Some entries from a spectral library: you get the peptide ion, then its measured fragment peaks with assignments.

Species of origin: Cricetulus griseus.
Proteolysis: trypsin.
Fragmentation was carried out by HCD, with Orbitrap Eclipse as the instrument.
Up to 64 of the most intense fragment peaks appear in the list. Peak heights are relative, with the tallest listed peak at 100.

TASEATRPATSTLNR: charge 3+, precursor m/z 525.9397
mz[165.069]=9
mz[173.092]=13 b2+
mz[175.119]=15 y1+
mz[185.091]=4
mz[201.123]=66
mz[213.087]=7
mz[216.097]=6
mz[217.081]=4
mz[229.118]=33
mz[235.107]=7
mz[242.114]=4 b3-H2O+
mz[242.149]=4
mz[252.020]=3
mz[253.095]=3
mz[263.102]=4
mz[272.169]=4
mz[276.100]=4
mz[288.202]=54
mz[341.182]=6
mz[347.138]=5
mz[395.471]=3
mz[403.231]=4
mz[444.534]=5
mz[450.209]=36
mz[476.243]=7
mz[493.757]=6 b10++
mz[501.216]=3
mz[504.277]=11
mz[508.237]=5
mz[511.230]=4
mz[531.214]=5
mz[558.810]=11 y10++
mz[568.768]=17
mz[586.288]=4
mz[594.328]=18 y11++
mz[604.303]=8
mz[626.287]=15
mz[629.310]=4
mz[650.318]=5
mz[658.845]=11 y12++
mz[665.813]=7
mz[666.304]=9
mz[674.809]=100
mz[674.957]=4
mz[702.363]=85 y13++
mz[719.366]=13
mz[720.380]=6
mz[730.333]=5
mz[737.874]=6 y14++
mz[738.388]=8
mz[774.411]=8
mz[775.411]=11
mz[788.353]=9
mz[789.346]=5
mz[819.428]=3
mz[836.370]=6
mz[848.415]=12
mz[859.458]=3 y8+
mz[903.398]=3
mz[923.446]=4
mz[1008.437]=29
mz[1061.423]=12
mz[1251.563]=5
Probability correct: 99%

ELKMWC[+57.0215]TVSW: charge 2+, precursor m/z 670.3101
mz[146.060]=5
mz[159.091]=20 immonium W
mz[169.134]=10
mz[173.128]=6
mz[188.070]=82
mz[197.128]=8
mz[199.107]=6
mz[201.123]=6
mz[205.096]=65 y1+
mz[217.133]=7
mz[227.102]=26
mz[233.091]=2
mz[241.661]=2
mz[246.123]=8
mz[251.102]=75
mz[254.148]=3
mz[274.117]=5 y2-H2O+
mz[279.097]=50
mz[280.165]=19
mz[288.154]=5 TVS internal
mz[292.087]=3
mz[292.129]=100 y2+
mz[298.176]=15
mz[302.151]=3
mz[324.155]=11
mz[351.239]=3
mz[357.639]=3
mz[369.253]=2
mz[374.170]=5
mz[379.233]=12
mz[381.144]=4
mz[387.235]=4
mz[391.197]=3 y3+
mz[395.227]=8
mz[397.244]=10
mz[423.223]=22
mz[426.167]=9
mz[439.271]=3
mz[466.263]=7
mz[484.276]=10
mz[492.243]=3 y4+
mz[506.258]=13
mz[512.263]=4
mz[523.223]=3
mz[524.271]=11
mz[563.258]=2
mz[595.339]=3
mz[605.329]=12
mz[623.336]=8
mz[652.244]=3
mz[653.323]=4
mz[674.349]=4
mz[688.362]=20
mz[710.372]=8
mz[770.418]=4
mz[914.463]=8
mz[915.455]=3
mz[926.453]=8
mz[949.424]=3 b7+
mz[1096.567]=4
mz[1243.643]=4
Probability correct: 99%